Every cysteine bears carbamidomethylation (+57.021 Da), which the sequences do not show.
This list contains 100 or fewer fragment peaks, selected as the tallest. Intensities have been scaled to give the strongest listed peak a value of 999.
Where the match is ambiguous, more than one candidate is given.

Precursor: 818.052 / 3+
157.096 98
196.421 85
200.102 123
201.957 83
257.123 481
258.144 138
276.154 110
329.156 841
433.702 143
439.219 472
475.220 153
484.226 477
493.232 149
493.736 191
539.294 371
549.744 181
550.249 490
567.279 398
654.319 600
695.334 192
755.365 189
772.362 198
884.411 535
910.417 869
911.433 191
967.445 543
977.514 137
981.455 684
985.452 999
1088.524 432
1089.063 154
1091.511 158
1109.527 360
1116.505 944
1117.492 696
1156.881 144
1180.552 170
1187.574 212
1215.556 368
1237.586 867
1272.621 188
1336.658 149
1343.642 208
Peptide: RGDPLDTETMVGAQASQQQYEK, firm, 99%
Elemental formula: C101H162N30O39S
Calculated monoisotopic mass: 2451.1336 Da
Bonds covered: 16 of 21
Order not fixed by the main ion series: R1-D3, P4-L5, S16-Q17, E21-K22
Interpreted peaks: 157.096 internal-VG, 200.102 internal-AQ, 257.123 internal-QQ, 258.144 y2-H2O+, 276.154 y2+, 329.156 b3+, 433.702 b8-H2O++, 439.219 y3+, 484.226 b9-H2O++, 493.232 b9++, 539.294 b5+, 549.744 b10-H2O++, 550.249 y4-NH3+, 567.279 y4+, 654.319 b6+, 695.334 y5+, 755.365 b7+, 884.411 b8+, 910.417 y7+, 967.445 b9-H2O+, 981.455 y8+, 985.452 b9+, 1091.511 y9-H2O+, 1109.527 y9+, 1116.505 b10+, 1180.552 y10+, 1187.574 a11+, 1215.556 b11+, 1237.586 y11+, 1336.658 y12+, 1343.642 b13+

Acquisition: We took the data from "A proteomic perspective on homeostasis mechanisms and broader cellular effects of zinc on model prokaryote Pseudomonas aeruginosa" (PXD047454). The sample analysed here came from Pseudomonas aeruginosa PAO1. Sample details: material: cells; medium: M9 minimal medium; time: 16 h (mid-log phase). Digestion was done with trypsin. Source instrument: Q Exactive.